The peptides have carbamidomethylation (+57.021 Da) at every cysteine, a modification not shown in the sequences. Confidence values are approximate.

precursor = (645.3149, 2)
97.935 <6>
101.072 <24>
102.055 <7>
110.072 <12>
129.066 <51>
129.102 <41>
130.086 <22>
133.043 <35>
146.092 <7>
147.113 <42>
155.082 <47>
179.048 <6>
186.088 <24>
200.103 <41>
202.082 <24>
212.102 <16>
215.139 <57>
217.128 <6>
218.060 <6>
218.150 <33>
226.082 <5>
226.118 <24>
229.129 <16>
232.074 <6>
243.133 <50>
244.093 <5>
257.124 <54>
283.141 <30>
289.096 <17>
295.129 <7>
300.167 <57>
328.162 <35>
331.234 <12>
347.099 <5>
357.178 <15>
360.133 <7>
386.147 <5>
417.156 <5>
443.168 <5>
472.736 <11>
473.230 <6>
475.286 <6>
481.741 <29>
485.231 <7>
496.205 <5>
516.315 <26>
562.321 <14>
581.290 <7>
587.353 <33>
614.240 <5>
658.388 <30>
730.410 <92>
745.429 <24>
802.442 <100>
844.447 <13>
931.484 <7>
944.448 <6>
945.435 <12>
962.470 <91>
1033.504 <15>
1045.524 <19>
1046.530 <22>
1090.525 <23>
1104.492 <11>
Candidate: GAAGACGSAAGQIAK [confident]
Modifications: only the fixed ones; Precursor error: -3.2 ppm; Cleavages seen: 12 of 14; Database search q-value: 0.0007; From protein: 15-oxoprostaglandin 13-reductase (NEMVEDRAFT_v1g165928, A7S3A7); Taxon: Nematostella vectensis; Neutral mass: 1288.615 Da; Specificity: one end was not made by the enzyme
Peaks accounted for:
y9: 802.442
y10: 962.470
a5: 300.167
b4: 257.124
b2: 129.066
y1: 147.113
b3: 200.103
y1-H2O: 129.102
b5: 328.162
Imm-C(cam): 133.043
y2: 218.150
y6: 587.353
y7: 658.388
y10++: 481.741
y5: 516.315
y8: 745.429
int(GQ): 186.088
a2: 101.072
y12: 1090.525
y1-NH3: 130.086
int(GAC): 289.096
a4: 229.129
y11: 1033.504
y3: 331.234
y10-NH3: 945.435
y10-H2O++: 472.736
y13++: 581.290
int(AGAC): 360.133
y10-NH3++: 473.230
int(AC): 232.074
int(CG): 218.060
b8-H2O: 614.240

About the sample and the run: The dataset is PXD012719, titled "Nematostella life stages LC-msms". The sample was sourced from Nematostella vectensis. The digest was prepared with trypsin. Spectra were acquired by HCD fragmentation; the instrument was Q Exactive.